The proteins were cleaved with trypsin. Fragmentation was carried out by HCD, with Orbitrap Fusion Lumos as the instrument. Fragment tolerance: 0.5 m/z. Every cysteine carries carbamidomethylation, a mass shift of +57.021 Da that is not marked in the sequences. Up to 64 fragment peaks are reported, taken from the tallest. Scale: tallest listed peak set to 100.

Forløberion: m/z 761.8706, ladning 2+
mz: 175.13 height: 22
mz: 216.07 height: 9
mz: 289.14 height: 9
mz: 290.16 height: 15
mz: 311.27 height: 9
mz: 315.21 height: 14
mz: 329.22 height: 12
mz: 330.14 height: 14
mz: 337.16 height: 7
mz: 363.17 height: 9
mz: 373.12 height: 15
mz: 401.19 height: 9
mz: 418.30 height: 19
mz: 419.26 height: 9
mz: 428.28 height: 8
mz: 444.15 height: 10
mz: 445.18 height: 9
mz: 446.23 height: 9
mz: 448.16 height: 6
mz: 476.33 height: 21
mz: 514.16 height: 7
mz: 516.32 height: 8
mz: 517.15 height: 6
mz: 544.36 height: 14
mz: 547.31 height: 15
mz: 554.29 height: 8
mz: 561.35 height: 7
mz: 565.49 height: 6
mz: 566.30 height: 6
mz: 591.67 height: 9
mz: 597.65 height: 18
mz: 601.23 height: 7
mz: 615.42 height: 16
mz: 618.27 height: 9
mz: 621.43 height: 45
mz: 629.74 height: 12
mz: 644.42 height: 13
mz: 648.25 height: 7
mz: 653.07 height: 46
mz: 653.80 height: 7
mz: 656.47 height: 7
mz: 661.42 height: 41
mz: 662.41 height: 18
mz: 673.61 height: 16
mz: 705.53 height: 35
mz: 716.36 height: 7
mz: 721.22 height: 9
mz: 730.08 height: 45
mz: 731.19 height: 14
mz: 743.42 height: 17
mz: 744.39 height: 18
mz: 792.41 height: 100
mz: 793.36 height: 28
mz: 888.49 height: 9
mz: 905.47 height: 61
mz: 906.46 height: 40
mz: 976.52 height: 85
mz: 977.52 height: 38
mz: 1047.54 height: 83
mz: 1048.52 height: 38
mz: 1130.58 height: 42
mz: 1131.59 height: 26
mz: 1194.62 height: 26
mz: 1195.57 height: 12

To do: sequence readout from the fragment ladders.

A precursor at m/z 761.8706 with charge 2+ means a neutral mass of 1521.727 Da.

We read the y series from the C-terminus, starting from water plus a proton (19.018):
y1 175.13: +156.11 = R
y2 290.16: +115.03 = D
y3 418.30: +128.14 = K/Q
y5 661.42: +243.12 = tentatively D + K/Q, or E + N, or G + W, or R + S, order unknown
y6 792.41: +130.99 = M
y7 905.47: +113.06 = L/I
y8 976.52: +71.05 = A
y9 1047.54: +71.02 = A
y10 1194.62: +147.08 = maybe F, or M(+15.99)
From the last y ion to the whole peptide (MH+): 328.11 = unidentified residues

Start at 1.007 (a proton) and follow the b series from the N-terminus:
b 329.22: +328.21 = unidentified residues
b 476.33: +147.11 = maybe F, or M(+15.99)
b 618.27: +141.94 = maybe A + A

Result: [gap 328.21][gap 147.11]AALM[gap 243.12](K/Q)DR, incomplete where a mass is shown. Each L may be isoleucine.

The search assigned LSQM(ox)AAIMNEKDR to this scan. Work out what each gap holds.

328.21 Da is LSQ, whose residues add up to 328.175.
147.11 Da is M(ox), whose residues add up to 147.035.
243.12 Da is NE, whose residues add up to 243.086.
The peptide's calculated mass is 1521.728 Da.

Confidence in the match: high, 99%
Fragment ions: 175.13 (y1+), 290.16 (y2+), 311.27 (b3-H2O+), 329.22 (b3+), 401.19 (y3-NH3+), 418.30 (y3+), 448.16 (a4+), 476.33 (b4+), 547.31 (b5+ or y4+), 601.23 (b6-NH3+), 618.27 (b6+), 644.42 (y5-NH3+), 661.42 (y5+), 662.41 (y5+ isotope), 705.53 (y12++), 792.41 (y6+), 793.36 (y6+ isotope), 888.49 (y7-NH3+), 905.47 (y7+), 906.46 (y7+ isotope), 976.52 (y8+), 977.52 (y8+ isotope), 1047.54 (y9+), 1048.52 (y9+ isotope), 1194.62 (y10+), 1195.57 (y10+ isotope)